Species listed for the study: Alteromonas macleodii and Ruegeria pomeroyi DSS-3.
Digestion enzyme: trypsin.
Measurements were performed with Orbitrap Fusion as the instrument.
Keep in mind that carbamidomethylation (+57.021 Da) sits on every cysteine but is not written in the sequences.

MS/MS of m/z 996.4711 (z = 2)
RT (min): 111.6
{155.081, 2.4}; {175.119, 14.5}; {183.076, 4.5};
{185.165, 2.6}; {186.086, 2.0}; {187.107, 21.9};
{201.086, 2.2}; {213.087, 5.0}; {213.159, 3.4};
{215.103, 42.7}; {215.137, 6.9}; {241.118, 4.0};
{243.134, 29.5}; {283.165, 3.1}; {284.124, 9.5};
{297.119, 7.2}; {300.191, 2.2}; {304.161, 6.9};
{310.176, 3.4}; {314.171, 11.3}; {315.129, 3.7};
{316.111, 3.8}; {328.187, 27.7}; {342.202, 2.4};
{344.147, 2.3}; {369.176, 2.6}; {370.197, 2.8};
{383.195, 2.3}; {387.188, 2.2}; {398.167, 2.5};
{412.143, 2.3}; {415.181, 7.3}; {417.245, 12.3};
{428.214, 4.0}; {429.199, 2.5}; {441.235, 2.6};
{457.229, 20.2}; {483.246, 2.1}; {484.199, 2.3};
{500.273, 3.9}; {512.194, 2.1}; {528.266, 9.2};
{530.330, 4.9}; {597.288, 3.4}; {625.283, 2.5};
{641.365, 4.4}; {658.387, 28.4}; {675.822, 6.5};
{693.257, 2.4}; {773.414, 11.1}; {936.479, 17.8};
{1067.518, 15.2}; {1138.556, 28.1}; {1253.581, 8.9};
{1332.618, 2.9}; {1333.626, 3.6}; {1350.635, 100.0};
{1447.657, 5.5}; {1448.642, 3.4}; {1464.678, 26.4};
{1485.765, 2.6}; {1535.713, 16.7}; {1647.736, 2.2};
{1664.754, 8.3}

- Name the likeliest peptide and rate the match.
  DVIEANPDAMYDQILER
Reliability: firm

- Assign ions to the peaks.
  175.119 (y1), 183.076 (internal EA-H2O), 185.165 (internal VI-CO), 186.086 (internal AN), 187.107 (a2), 201.086 (internal EA), 213.087 (internal PD), 213.159 (internal VI), 215.103 (b2), 243.134 (internal IE), 284.124 (internal PDA), 297.119 (internal EAN-H2O), 300.191 (a3), 304.161 (y2), 310.176 (b3-H2O), 314.171 (internal IEA), 315.129 (internal EAN), 328.187 (b3), 342.202 (internal VIE), 398.167 (internal ANPD), 417.245 (y3), 428.214 (internal IEAN), 457.229 (b4), 500.273 (a5), 528.266 (b5), 530.330 (y4), 625.283 (b6-NH3), 641.365 (y5-NH3), 658.387 (y5), 675.822 (y11^2), 693.257 (internal PDAMYD), 773.414 (y6), 936.479 (y7), 1067.518 (y8), 1138.556 (y9), 1253.581 (y10), 1332.618 (y11-H2O), 1333.626 (y11-H2O iso1), 1350.635 (y11), 1447.657 (y12-NH3), 1464.678 (y12), 1535.713 (y13), 1647.736 (y14-NH3), 1664.754 (y14)

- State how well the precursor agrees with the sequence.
  We calculate m/z 996.4726, so the error is -1.5 ppm.

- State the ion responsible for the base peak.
  The identity of the m/z 1350.635 peak is y11: the last 11 residues (PDAMYDQILER), charge 1+.

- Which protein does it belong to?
  Amidase family protein (SPO3418, Q5LMZ4, Ruegeria pomeroyi), residues 311 to 327.

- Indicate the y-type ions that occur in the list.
  y1, y2, y3, y4, y5, y6, y7, y8, y9, y10, y11, y12, y13 and y14.